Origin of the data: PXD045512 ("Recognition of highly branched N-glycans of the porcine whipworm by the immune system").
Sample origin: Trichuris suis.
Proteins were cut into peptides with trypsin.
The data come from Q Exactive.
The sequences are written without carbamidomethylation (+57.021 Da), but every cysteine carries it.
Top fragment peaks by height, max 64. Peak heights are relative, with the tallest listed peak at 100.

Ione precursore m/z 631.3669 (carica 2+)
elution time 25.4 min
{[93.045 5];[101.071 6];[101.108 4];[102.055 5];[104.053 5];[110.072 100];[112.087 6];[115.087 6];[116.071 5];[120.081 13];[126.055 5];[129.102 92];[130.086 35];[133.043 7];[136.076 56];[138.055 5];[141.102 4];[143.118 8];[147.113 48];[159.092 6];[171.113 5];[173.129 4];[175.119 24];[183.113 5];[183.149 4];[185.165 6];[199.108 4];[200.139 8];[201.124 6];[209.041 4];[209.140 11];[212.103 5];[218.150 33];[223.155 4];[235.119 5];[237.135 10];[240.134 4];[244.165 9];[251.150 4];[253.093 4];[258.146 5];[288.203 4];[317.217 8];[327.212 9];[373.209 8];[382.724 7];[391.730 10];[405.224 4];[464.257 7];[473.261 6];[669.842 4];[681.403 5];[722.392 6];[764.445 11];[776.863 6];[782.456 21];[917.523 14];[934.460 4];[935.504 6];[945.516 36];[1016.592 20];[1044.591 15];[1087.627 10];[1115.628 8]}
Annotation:
147.113  y1
218.150  y2
317.217  y3
171.113  b2
327.212  b3
681.403  b7
782.456  b8
391.730  b8++
945.516  b9
473.261  b9++
1044.591  b10
1115.628  b11
129.102  y1-H2O
130.086  y1-NH3
200.139  y2-H2O
201.124  y2-NH3
464.257  b5-NH3
764.445  b8-H2O
382.724  b8-H2O++
143.118  a2
917.523  a9
1016.592  a10
1087.627  a11
240.134  int. GSL-H2O
258.146  int. GSL
101.108  K immonium
112.087  R-NH3 immonium
136.076  Y immonium
Leading candidate: GLRPGSLTYVAK
Confidence: secure, 99%
Close rivals: none
Chemical formula: C57H96N16O16
Precursor error: +0.2 ppm
Intensity explained: 61%
Bond coverage: 7 of 11
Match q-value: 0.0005
Precursor neutral mass: 1260.719 Da
Residues the ladder does not order: G1-L2, P4-L7